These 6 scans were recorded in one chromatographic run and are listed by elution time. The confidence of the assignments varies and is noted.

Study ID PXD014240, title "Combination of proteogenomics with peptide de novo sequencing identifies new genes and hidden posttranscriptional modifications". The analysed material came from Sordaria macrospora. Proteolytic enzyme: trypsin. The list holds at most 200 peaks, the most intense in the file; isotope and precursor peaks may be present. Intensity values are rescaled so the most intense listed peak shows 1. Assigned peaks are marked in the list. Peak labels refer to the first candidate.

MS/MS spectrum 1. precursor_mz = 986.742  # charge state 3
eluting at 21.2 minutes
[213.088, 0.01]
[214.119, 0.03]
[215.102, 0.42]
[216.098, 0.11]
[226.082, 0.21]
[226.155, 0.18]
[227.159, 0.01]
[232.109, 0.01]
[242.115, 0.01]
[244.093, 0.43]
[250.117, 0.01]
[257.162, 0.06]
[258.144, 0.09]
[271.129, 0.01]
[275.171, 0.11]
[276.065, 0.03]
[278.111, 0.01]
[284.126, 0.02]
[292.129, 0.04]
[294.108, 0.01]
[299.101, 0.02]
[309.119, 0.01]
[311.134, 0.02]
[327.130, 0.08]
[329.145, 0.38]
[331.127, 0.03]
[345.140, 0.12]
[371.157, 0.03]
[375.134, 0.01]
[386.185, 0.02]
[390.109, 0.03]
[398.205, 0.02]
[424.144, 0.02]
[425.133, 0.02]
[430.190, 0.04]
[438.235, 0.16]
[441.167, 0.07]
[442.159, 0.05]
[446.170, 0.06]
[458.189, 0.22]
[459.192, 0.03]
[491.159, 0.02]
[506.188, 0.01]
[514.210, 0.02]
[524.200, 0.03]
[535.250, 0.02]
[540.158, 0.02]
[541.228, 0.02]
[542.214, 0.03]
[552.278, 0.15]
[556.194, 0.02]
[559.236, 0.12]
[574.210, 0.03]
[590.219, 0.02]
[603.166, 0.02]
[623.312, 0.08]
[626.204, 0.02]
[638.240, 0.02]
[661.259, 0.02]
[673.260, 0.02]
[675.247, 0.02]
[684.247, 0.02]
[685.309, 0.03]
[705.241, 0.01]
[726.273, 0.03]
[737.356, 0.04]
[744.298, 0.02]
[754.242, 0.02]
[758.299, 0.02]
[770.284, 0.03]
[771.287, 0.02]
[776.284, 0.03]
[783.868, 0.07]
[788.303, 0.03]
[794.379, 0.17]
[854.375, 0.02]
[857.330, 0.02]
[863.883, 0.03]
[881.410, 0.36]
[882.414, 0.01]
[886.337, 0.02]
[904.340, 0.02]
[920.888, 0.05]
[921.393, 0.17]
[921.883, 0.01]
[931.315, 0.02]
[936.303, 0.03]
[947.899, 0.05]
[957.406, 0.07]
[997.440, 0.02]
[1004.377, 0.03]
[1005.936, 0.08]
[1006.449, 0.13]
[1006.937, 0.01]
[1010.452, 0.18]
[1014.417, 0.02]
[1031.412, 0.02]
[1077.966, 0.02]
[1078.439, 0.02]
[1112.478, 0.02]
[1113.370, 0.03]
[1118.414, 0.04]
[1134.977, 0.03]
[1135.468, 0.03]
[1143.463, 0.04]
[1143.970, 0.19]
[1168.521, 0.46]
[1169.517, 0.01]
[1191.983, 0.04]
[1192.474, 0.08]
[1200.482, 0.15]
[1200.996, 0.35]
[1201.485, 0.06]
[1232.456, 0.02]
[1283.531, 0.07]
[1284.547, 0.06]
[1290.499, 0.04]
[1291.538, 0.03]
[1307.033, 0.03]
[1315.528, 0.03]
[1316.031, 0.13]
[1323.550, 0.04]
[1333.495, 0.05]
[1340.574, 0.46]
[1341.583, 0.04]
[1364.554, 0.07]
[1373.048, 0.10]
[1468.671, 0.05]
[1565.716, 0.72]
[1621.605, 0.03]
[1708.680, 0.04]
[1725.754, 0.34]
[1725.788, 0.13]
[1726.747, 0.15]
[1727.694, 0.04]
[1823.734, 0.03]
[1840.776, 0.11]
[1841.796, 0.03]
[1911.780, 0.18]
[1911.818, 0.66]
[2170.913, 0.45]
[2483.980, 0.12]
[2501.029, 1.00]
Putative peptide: not identified

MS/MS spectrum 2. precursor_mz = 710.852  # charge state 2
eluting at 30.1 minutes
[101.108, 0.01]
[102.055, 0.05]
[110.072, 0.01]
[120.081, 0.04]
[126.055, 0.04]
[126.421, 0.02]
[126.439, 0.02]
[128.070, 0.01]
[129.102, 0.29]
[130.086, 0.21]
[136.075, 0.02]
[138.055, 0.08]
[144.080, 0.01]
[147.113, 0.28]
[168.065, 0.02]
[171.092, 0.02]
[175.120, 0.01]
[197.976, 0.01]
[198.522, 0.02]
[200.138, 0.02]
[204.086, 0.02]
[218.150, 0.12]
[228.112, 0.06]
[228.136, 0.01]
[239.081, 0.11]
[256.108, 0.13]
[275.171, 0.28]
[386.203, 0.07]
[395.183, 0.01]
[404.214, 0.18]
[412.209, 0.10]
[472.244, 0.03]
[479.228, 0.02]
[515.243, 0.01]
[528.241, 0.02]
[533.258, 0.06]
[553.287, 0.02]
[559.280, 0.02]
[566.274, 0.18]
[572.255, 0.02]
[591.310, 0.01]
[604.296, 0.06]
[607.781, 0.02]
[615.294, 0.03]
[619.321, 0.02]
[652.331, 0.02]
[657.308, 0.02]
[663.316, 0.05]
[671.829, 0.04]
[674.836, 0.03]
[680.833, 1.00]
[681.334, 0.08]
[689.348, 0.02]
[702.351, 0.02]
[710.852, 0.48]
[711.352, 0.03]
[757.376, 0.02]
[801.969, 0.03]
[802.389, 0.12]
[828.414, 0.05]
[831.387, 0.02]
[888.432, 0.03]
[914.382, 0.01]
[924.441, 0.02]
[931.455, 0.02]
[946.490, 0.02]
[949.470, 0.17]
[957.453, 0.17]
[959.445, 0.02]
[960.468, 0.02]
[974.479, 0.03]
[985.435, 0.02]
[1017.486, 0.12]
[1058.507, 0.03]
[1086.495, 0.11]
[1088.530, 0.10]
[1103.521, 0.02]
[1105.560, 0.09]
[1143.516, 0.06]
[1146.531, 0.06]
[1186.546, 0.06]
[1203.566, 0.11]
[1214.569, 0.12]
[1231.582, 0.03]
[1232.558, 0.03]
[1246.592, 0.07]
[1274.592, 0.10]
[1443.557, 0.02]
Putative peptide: no peptide assigned

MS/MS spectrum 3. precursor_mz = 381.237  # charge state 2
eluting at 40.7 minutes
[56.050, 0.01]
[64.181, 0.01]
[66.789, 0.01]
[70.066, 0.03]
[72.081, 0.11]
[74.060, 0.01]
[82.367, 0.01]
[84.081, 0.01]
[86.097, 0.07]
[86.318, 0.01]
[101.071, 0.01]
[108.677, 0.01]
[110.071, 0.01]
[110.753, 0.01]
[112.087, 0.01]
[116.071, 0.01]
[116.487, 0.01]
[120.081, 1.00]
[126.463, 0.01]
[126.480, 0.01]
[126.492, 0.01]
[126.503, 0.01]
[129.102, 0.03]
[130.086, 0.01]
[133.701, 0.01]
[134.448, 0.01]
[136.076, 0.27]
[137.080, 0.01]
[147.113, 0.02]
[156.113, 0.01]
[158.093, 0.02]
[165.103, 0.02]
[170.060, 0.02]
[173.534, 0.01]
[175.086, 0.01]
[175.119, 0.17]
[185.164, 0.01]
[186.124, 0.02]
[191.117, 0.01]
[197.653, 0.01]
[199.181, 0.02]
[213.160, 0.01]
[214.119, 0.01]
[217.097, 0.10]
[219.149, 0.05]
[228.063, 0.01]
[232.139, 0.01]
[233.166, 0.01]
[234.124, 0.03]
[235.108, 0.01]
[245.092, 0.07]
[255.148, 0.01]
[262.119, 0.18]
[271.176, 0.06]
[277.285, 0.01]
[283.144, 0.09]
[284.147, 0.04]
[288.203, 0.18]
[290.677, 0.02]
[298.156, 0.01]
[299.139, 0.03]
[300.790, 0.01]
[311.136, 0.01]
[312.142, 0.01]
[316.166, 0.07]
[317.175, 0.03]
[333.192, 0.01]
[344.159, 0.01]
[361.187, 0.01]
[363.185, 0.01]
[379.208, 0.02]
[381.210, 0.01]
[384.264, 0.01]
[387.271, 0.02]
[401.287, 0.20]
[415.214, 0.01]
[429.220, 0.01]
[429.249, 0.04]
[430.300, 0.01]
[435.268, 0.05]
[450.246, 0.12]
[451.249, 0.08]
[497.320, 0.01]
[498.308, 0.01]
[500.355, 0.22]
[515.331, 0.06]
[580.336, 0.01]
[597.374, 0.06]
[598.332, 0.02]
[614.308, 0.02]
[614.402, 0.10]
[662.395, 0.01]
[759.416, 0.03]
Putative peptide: no peptide assigned

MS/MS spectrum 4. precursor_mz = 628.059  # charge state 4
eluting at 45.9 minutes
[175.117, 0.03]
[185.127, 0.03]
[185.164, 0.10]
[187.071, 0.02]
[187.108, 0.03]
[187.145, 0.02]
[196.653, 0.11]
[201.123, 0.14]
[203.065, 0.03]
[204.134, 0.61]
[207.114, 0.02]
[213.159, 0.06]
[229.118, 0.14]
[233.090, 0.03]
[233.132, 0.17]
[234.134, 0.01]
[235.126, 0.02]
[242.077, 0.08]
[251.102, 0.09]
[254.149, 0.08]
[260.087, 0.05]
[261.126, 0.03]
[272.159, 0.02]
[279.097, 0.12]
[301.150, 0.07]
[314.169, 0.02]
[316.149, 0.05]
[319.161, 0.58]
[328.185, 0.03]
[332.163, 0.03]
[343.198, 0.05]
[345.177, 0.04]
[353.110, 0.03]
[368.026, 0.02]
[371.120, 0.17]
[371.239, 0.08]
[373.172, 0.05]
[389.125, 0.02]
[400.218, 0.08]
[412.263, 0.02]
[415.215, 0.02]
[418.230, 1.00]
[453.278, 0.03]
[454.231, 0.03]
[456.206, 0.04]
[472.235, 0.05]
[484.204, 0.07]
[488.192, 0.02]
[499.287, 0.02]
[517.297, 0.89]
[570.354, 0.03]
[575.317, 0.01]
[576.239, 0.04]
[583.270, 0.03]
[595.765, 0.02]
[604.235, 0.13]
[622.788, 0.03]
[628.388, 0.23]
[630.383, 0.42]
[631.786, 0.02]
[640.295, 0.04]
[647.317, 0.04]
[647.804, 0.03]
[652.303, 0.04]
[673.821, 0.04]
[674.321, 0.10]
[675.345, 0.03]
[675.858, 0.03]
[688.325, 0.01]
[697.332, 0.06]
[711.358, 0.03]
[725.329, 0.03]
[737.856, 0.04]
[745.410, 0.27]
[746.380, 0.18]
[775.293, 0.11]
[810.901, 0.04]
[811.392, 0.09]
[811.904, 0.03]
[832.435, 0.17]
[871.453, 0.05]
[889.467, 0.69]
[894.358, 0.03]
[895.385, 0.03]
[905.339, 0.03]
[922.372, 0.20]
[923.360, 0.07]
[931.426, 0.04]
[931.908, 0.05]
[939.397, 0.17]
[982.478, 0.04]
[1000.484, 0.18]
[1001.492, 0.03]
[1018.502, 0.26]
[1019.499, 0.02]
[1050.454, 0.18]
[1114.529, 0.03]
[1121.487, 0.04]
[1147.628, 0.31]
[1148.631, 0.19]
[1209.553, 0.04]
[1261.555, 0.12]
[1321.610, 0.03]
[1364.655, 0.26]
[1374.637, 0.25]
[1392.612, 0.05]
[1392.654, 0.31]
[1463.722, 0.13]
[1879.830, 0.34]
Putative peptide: no peptide assigned

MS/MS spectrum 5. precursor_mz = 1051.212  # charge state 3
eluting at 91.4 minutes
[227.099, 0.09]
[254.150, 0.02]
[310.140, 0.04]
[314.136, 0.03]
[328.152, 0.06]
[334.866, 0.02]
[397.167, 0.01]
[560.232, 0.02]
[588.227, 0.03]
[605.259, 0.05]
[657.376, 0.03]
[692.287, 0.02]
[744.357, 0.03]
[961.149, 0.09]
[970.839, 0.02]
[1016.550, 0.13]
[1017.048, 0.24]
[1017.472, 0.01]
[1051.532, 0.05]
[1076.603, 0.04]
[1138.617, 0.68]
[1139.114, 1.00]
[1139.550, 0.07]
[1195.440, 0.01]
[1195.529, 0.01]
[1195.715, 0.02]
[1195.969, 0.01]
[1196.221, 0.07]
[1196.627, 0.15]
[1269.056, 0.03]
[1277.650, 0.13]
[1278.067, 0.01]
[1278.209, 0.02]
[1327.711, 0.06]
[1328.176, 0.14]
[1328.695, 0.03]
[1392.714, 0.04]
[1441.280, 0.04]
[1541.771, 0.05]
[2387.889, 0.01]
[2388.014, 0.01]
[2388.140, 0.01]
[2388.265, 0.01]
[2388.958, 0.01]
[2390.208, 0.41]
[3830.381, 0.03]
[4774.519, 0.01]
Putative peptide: none found

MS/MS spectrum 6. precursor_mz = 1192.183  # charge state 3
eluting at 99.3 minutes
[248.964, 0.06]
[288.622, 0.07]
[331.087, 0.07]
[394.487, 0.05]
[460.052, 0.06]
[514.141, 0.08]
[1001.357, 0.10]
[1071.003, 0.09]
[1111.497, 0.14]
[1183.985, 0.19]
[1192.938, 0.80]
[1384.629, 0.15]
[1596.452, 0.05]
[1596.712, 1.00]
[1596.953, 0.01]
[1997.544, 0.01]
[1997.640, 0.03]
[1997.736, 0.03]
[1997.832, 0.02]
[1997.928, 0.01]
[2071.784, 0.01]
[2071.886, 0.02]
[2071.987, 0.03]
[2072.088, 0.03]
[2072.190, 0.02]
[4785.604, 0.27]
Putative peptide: no reliable match